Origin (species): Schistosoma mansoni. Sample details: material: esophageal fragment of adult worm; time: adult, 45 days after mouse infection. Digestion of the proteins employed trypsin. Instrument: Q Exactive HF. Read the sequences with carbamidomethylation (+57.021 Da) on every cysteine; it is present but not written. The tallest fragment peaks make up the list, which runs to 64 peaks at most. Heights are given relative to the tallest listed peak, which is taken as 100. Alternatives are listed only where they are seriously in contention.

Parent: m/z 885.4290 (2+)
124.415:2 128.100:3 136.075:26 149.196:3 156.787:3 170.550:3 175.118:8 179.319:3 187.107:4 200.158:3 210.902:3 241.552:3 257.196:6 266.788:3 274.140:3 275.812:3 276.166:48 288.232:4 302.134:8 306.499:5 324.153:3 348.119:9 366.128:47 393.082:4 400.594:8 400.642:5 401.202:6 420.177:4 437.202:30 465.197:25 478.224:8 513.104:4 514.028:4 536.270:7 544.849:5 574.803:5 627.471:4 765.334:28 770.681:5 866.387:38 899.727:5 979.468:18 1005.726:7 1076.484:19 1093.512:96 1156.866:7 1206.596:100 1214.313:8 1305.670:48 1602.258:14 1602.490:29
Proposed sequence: YSDVVINLTGTESDTR (99%)
PTMs: none
Matched intensity: 76%
Bonds covered: 10 of 15
Explained peaks: Y immonium 136.075 | y1 175.118 | y2 276.166 | int SDV 302.134 | b3-H2O 348.119 | b3 366.128 | int SDVV 401.202 | a4 437.202 | b4 465.197 | y4 478.224 | y7 765.334 | y8 866.387 | y9 979.468 | y10-NH3 1076.484 | y10 1093.512 | y11 1206.596 | y12 1305.670